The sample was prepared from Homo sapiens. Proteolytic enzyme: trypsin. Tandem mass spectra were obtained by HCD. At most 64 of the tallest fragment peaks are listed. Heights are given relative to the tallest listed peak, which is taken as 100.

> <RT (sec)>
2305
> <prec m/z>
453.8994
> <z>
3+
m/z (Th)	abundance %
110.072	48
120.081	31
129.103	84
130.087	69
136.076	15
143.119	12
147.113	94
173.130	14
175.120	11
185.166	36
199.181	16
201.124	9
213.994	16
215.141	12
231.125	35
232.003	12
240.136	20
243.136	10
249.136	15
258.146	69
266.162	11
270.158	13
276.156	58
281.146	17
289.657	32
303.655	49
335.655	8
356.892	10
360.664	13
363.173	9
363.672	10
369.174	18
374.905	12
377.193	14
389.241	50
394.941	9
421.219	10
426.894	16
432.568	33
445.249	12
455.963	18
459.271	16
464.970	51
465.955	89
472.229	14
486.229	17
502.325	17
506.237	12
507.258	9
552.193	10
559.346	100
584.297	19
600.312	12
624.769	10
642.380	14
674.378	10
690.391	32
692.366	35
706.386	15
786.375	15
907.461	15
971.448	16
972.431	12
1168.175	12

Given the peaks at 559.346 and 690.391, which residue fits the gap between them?
For a gap of 131.045, the match is methionine (M), with residue mass 131.040.

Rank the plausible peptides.
1. KHQEM[+15.9949]MGLIEK - 0.85
2. KHQEMM[+15.9949]GLIEK - 0.15
The fragments leave the site open.

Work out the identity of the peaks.
110.072 is imm. H, 129.103 is y1-H2O, 130.087 is y1-NH3, 147.113 is y1, 249.136 is b2-NH3, 258.146 is y2-H2O, 266.162 is b2, 276.156 is y2, 335.655 is b5++, 377.193 is b3-NH3, 389.241 is y3, 432.568 is parent-CH4SO+++, 486.229 is b8++, 502.325 is y4, 506.237 is b4-NH3, 559.346 is y5, 690.391 is y6, 971.448 is b8